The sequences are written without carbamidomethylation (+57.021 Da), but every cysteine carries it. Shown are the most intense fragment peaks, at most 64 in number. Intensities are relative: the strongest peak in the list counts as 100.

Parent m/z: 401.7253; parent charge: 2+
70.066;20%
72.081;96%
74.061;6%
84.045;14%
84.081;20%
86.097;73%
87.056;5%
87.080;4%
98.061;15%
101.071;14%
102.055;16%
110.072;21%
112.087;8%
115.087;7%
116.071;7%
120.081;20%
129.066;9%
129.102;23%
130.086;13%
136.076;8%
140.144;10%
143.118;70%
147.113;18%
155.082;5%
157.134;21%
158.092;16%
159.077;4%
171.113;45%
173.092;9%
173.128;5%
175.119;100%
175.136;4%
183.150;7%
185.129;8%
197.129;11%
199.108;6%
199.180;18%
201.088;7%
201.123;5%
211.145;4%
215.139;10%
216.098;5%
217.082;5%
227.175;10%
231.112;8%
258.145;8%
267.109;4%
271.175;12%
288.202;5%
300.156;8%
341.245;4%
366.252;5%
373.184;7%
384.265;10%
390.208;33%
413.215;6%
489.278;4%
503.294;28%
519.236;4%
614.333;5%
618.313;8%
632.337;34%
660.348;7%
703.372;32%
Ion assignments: 175.119 -> y1, 72.081 -> immonium V, 86.097 -> immonium L/I, 143.118 -> a2, 171.113 -> b2, 632.337 -> y5, 390.208 -> y3, 703.372 -> y6, 503.294 -> y4, 102.055 -> immonium E, 158.092 -> y1-NH3, 101.071 -> immonium Q, 84.045 -> immonium E-H2O, 173.092 -> AE-CO internal, 112.087 -> immonium R-NH3, 300.156 -> b3, 201.088 -> AE internal, 373.184 -> y3-NH3, 201.123 -> IS internal, 216.098 -> SQ internal, 173.128 -> IS-CO internal
Peptide call: VAEISQR
Confidence: 95%
PTMs: none
Calculated mass: 801.4345 Da
Precursor mass error: +2.0 ppm
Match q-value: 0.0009
Neutral mass: 801.436 Da
Residues the ladder does not order: S5-Q6

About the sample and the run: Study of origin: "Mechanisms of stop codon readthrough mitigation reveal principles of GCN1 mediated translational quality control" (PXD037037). The study's record names Caenorhabditis elegans and Homo sapiens. Proteolysis: trypsin. Acquisition details: instrument Q Exactive HF, fragmentation HCD.